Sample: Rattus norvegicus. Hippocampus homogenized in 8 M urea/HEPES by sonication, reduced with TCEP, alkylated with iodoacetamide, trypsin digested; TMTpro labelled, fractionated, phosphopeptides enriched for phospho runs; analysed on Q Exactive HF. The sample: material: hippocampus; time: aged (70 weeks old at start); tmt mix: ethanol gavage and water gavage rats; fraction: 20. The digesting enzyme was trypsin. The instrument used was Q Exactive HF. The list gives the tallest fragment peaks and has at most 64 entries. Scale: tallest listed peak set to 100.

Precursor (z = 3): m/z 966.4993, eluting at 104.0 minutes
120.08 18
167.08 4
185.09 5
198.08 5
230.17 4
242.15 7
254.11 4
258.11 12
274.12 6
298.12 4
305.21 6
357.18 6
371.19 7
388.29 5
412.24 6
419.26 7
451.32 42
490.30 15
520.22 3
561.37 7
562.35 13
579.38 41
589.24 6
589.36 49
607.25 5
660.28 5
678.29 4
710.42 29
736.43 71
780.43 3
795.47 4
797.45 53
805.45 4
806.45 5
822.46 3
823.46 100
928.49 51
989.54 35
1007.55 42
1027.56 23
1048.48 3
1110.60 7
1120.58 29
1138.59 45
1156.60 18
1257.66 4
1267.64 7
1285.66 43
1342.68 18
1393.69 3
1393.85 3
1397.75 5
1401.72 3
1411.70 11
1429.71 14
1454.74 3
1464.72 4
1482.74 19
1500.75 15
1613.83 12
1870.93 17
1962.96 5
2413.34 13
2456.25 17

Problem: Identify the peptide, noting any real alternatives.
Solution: (+304.21)-NAVFSPSMFGSALQEVMSMQK(+304.21) [99%]

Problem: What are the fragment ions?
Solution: b5 823.46 | b4 736.43 | y4 797.45 | y5 928.49 | b3 589.36 | b8 1138.59 | b9 1285.66 | b7 1007.55 | y1 451.32 | y2 579.38 | b7-H2O 989.54 | y3 710.42 | b8-H2O 1120.58 | y6 1027.56 | b12-H2O 1482.74 | y7 1156.60 | immonium F 120.08 | b10 1342.68 | b15 1870.93 | b2 490.30 | b12 1500.75 | b11 1429.71 | y2-NH3 562.35 | b13 1613.83 | internal-QE 258.11 | b11-H2O 1411.70 | a3 561.37 | a8 1110.60 | internal-LQ 242.15 | b1 419.26 | internal-LQE 371.19 | b9-H2O 1267.64 | internal-QEV 357.18 | cleaved tag 305.21 | internal-PSMFGS 607.25 | internal-SP 185.09 | y9 1397.75 | internal-SP-H2O 167.08 | a9 1257.66 | a5 795.47 | b5-H2O 805.45 | a11 1401.72 | internal-PSMFG 520.22 | y4-NH3 780.43

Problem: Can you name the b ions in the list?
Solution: b1, b2, b3, b4, b5, b7, b8, b9, b10, b11, b12, b13 and b15.